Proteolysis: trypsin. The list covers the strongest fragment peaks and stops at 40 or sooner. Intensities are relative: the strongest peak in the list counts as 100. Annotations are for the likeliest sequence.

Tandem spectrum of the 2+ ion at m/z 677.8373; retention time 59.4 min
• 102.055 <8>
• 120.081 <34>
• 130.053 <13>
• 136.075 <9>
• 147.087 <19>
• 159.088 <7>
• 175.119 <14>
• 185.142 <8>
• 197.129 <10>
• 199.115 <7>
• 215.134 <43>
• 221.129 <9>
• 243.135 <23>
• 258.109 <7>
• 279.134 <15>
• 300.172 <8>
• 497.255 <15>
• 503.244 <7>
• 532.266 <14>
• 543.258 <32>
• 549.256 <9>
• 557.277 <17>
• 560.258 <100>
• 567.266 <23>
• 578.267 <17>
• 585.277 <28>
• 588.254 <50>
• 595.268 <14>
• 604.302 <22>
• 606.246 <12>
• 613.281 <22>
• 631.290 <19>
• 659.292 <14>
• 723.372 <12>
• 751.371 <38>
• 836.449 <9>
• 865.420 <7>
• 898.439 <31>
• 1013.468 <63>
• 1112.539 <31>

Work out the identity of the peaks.
175.119	y1 +R
898.439	y7
1013.468	y8 +D
1112.539	y9 +V
243.135	b2 +EL
604.302	b5 +VDF
751.371	b6 +F
865.420	b7 +N
102.055	a1
723.372	a6
120.081	F immonium

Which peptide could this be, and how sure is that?
  ELVDFFNDVTR	0.99